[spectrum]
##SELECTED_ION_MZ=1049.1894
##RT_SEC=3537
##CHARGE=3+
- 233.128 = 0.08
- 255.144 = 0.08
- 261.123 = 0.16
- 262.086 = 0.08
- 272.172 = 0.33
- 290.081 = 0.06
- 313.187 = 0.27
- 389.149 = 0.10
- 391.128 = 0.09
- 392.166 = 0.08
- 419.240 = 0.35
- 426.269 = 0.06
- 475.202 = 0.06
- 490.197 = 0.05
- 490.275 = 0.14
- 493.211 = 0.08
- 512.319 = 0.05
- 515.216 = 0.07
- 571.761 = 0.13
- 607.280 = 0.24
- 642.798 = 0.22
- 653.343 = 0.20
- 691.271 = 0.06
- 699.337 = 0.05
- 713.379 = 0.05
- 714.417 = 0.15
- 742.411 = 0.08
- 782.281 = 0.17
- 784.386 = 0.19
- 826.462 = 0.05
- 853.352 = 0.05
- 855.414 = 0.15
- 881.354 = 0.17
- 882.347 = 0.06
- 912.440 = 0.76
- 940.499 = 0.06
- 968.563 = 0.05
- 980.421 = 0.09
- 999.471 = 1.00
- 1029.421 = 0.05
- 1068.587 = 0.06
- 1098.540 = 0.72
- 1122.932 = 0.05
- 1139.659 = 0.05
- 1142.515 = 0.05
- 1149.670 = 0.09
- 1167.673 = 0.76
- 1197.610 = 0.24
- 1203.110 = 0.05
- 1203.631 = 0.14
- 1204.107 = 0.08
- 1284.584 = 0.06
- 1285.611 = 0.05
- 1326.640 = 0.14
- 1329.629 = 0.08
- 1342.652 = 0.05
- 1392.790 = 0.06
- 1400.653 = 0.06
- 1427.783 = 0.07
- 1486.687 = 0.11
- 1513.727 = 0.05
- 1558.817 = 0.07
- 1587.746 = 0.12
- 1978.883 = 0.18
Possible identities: {"AQILTEGLNKVPYMTC(+57.02)EVVSGAMYAFPR": 0.99}
PTMs: carbamidomethylation on C16 | Calculated mass: 3144.5446 Da | Precursor mass error: +0.6 ppm | Bonds covered: 21 of 27 | Observed mass: 3144.546 Da | Order not shown by the fragments: A1-I3, T5-G7, P12-Y13, P27-R28
Annotation: 272.172 = y2, 419.240 = y3, 490.275 = y4, 653.343 = y5, 784.386 = y6, 855.414 = y7, 912.440 = y8, 999.471 = y9, 1098.540 = y10, 1197.610 = y11, 1326.640 = y12, 1486.687 = y13, 1587.746 = y14, 1978.883 = y17, 313.187 = b3, 426.269 = b4, 713.379 = b7, 826.462 = b8, 940.499 = b9, 1068.587 = b10, 1167.673 = b11, 1427.783 = b13, 1558.817 = b14, 255.144 = y2-NH3, 1149.670 = b11-H2O, 233.128 = PY-CO internal, 261.123 = PY internal, 262.086 = TC(+57.02) internal, 290.081 = C(+57.02)E internal, 389.149 = C(+57.02)EV internal, 391.128 = TC(+57.02)E internal, 392.166 = PYM internal, 490.197 = TC(+57.02)EV internal, 493.211 = PYMT internal, 782.281 = PYMTC(+57.02)E internal

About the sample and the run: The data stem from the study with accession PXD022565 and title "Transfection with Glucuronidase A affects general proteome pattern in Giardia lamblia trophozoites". Sample origin: Giardia duodenalis assemblage B. Conditions of this sample: strain: WBC6; material: trophozoites; genotype: wild type (untransfected); medium: modified TYI-S-33. Cleavage enzyme: trypsin. Spectra were acquired by HCD fragmentation; the instrument was Q Exactive HF.